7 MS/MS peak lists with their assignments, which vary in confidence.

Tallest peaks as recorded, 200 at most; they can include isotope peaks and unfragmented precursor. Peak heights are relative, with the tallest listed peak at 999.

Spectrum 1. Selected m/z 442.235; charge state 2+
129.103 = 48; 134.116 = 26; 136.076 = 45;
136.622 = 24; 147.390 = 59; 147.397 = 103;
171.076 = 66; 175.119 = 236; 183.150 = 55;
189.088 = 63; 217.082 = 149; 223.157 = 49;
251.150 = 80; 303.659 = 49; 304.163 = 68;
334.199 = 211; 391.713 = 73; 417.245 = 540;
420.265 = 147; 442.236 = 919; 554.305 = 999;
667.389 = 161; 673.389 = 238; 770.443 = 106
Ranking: {"TDLHLER": "very strong"}
Peak labels: y1 = 175.119, a2 = 189.088, b2 = 217.082, int(LH-28) = 223.157, int(LH) = 251.150, y2 = 304.163, y5(2+) = 334.199, y6(2+) = 391.713, y3 = 417.245, p(2+) = 442.236, y4 = 554.305, y5 = 667.389

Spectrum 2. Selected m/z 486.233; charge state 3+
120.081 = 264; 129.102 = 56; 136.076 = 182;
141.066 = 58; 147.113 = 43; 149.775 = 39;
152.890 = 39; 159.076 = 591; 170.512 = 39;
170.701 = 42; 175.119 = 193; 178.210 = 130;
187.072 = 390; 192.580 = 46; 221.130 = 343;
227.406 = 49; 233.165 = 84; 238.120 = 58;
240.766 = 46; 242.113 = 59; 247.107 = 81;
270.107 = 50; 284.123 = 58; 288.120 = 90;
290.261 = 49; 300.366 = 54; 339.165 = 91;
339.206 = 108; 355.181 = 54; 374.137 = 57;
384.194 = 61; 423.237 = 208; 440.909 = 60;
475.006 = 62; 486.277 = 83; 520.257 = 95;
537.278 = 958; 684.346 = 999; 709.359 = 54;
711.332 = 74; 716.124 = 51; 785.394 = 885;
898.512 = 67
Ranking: no peptide assigned

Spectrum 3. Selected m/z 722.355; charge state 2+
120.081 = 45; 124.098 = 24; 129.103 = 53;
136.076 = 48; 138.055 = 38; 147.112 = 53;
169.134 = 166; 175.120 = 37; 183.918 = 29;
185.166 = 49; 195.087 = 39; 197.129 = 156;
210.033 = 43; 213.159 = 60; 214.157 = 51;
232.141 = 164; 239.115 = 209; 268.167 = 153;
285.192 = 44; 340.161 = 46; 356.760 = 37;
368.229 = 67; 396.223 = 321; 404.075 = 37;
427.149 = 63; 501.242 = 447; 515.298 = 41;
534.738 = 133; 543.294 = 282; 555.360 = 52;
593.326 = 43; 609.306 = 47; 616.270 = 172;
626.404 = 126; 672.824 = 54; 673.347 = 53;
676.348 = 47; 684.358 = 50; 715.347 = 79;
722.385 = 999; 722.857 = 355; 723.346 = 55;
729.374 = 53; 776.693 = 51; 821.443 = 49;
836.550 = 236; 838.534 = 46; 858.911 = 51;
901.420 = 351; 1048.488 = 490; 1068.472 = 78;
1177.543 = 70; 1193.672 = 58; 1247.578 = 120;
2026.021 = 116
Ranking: no peptide assigned

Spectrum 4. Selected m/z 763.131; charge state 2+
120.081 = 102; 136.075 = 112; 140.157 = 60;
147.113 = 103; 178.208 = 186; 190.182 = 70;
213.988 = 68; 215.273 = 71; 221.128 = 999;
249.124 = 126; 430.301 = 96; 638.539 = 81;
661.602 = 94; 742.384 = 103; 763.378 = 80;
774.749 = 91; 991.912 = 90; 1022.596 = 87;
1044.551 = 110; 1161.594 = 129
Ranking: no peptide assigned

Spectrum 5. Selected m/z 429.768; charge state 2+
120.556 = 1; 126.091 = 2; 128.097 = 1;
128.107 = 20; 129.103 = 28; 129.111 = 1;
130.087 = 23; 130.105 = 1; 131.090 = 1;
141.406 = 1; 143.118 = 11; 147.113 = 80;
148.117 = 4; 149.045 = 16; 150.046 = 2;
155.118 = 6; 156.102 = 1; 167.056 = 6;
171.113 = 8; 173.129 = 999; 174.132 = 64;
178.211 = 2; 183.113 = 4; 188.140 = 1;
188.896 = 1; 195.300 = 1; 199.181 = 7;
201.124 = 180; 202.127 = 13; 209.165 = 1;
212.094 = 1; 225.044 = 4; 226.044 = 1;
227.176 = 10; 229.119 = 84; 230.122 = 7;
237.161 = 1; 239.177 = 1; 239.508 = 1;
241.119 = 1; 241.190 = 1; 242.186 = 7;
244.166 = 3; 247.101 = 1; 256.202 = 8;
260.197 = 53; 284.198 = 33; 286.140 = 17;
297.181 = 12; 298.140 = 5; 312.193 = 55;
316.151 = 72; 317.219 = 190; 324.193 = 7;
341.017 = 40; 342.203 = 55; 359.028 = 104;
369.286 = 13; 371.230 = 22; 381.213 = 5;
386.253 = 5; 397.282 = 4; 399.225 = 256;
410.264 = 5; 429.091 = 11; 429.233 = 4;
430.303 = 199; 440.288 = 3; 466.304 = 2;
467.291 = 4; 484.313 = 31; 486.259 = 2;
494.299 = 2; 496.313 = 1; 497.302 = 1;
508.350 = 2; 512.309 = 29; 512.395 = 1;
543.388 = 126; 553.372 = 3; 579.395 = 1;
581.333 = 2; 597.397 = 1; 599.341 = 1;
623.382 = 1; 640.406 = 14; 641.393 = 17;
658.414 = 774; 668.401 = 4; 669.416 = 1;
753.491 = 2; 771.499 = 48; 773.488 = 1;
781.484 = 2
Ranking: {"SLDILGIK": "strong"}
Peak labels: y1-18 = 129.103, y1-17 = 130.087, y1-18 13C = 130.105, y1-17 13C = 131.090, int(LG-28) = 143.118, y1 = 147.113, y1 13C = 148.117, int(LG) = 171.113, a2 = 173.129, a2 13C = 174.132, b2-18 = 183.113, int(IL-28) = 199.181, b2 = 201.124, b2 13C = 202.127, int(IL) = 227.176, int(LD) = 229.119, int(LD) 13C = 230.122, y2-18 = 242.186, y2 = 260.197, int(ILG) = 284.198, b3-18 = 298.140, b3 = 316.151, y3 = 317.219, int(LDI) = 342.203, y7(2+) = 386.253, int(ILGI) = 397.282, int(DILG) = 399.225, y5 = 543.388, b6-18 = 581.333, b6 = 599.341, y6-18 = 640.406, y6-17 = 641.393, y6 = 658.414, y7-18 = 753.491, y7 = 771.499

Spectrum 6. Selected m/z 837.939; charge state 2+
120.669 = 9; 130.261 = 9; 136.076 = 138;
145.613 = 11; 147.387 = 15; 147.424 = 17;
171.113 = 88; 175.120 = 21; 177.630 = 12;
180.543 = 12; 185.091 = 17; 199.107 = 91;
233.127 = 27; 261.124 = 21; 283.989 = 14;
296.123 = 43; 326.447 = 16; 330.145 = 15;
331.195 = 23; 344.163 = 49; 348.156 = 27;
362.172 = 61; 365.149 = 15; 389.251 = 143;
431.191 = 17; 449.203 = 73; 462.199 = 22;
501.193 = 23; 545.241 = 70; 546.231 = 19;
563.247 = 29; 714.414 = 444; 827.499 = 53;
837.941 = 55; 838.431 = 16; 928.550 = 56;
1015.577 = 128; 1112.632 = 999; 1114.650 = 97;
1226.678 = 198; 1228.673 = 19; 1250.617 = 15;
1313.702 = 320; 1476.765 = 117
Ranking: {"TPYSNPSTIPLDTLR": "strong"}
Peak labels: imm Y = 136.076, a2 = 171.113, y1 = 175.120, int(PS) = 185.091, b2 = 199.107, int(PY-28) = 233.127, int(PY) = 261.124, int(PYS-18) = 330.145, b3-18 = 344.163, int(PYS) = 348.156, b3 = 362.172, y3 = 389.251, b4-18 = 431.191, b4 = 449.203, int(PYSN) = 462.199, b5-18 = 545.241, b5 = 563.247, y6 = 714.414, y7 = 827.499, p(2+) = 837.941, y8 = 928.550, y9 = 1015.577, y10 = 1112.632, y11 = 1226.678, y12 = 1313.702, y13 = 1476.765

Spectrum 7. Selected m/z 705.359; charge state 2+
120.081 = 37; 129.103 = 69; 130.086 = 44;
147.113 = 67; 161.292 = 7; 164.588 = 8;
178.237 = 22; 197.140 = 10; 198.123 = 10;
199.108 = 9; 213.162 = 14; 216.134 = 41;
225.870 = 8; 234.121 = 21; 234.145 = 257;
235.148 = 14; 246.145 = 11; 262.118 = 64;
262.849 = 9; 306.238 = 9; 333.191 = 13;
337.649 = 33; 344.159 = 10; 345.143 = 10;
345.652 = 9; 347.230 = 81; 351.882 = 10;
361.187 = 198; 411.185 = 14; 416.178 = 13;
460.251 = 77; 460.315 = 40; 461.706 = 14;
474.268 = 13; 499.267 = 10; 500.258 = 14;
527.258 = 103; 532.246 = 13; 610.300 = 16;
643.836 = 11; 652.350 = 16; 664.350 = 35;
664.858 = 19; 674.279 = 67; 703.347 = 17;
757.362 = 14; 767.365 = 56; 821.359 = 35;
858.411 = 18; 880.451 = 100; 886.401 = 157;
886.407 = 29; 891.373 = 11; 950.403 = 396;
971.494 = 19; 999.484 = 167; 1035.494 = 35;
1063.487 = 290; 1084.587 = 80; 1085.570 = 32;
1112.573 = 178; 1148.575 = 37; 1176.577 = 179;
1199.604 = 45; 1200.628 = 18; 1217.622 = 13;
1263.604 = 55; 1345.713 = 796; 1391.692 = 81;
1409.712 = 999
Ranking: not identified

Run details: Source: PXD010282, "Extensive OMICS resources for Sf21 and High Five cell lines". Organisms in this study: Spodoptera frugiperda and Trichoplusia ni. Digestion protease: trypsin. The software merged each recognised isotope cluster into one peak at charge 1.